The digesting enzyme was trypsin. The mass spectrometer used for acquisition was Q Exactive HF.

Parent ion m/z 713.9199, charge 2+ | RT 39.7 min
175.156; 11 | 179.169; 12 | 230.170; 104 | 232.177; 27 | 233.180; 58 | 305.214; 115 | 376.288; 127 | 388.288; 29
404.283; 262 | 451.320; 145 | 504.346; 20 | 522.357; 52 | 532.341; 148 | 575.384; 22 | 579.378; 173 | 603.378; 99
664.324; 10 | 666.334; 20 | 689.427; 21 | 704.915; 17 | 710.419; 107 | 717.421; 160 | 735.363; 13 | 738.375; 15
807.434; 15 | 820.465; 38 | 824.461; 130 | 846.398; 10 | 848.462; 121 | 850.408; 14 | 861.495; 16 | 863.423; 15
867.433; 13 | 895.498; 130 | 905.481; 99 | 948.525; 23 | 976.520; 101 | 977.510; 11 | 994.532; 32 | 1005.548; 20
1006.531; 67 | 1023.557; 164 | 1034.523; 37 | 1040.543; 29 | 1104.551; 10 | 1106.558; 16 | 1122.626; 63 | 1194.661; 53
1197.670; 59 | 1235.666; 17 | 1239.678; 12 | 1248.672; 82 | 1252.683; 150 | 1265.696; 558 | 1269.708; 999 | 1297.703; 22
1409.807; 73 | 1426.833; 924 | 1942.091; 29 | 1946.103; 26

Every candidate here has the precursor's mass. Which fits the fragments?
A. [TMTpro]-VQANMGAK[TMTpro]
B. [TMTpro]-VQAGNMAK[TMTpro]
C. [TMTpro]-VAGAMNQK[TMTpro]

[TMTpro]-VQANMGAK[TMTpro], candidate A. Looking at matched b and y ions, we get 14 for A, 10 for B and 10 for C.

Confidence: 99%
What each peak is:
| m/z | ion |
|---|---|
| 305.214 | whole tag |
| 376.288 | a1 |
| 404.283 | b1 |
| 451.320 | y1 |
| 504.346 | a2 |
| 522.357 | y2 |
| 532.341 | b2 |
| 575.384 | a3 |
| 579.378 | y3 |
| 603.378 | b3 |
| 689.427 | a4 |
| 704.915 | prec-H2O++ |
| 710.419 | y4 |
| 717.421 | b4 |
| 807.434 | y5-NH3 |
| 820.465 | a5 |
| 824.461 | y5 |
| 848.462 | b5 |
| 895.498 | y6 |
| 905.481 | b6 |
| 948.525 | a7 |
| 976.520 | b7 |
| 1006.531 | y7-NH3 |
| 1023.557 | y7 |
| 1426.833 | prec |